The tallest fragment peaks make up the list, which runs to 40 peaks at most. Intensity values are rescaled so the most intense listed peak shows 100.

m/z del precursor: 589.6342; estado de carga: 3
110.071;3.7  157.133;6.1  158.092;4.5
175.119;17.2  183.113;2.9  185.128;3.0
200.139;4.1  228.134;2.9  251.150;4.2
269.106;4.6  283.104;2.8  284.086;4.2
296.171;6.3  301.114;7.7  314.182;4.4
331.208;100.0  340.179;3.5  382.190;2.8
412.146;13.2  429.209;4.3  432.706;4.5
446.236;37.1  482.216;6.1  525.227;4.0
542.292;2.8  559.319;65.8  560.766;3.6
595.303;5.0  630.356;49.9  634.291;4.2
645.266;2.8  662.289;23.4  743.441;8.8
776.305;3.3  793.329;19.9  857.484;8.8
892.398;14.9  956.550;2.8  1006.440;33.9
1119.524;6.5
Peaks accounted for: {"y1": 175.119, "y3": 331.208, "y4": 446.236, "y5": 559.319, "y6": 630.356, "y7": 743.441, "y8": 857.484, "y9": 956.550, "b3": 301.114, "y1-NH3": 158.092, "y3-NH3": 314.182, "y4-NH3": 429.209, "y5-NH3": 542.292, "b3-H2O": 283.104, "b3-NH3": 284.086, "b4-H2O": 412.146, "b5-H2O": 525.227, "b6-H2O": 662.289, "b7-H2O": 793.329, "b8-H2O": 892.398, "b9-H2O": 1006.440, "b10-H2O": 1119.524, "internal LA-CO": 157.133, "internal LA": 185.128, "internal NL-CO": 200.139, "internal NL": 228.134, "internal LH": 251.150, "internal HM": 269.106, "internal LHM": 382.190, "internal HMVN": 482.216, "immonium H": 110.071}
Rank 1: ENGQ(+0.98)LHMVNLALDGVR - 75% or EN(+0.98)GQLHMVNLALDGVR - 20%
Protein's organism: Homo sapiens
Precursor neutral mass: 1765.881 Da

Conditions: Biological source: Homo sapiens. Proteolytic enzyme: trypsin. Fragmented using HCD.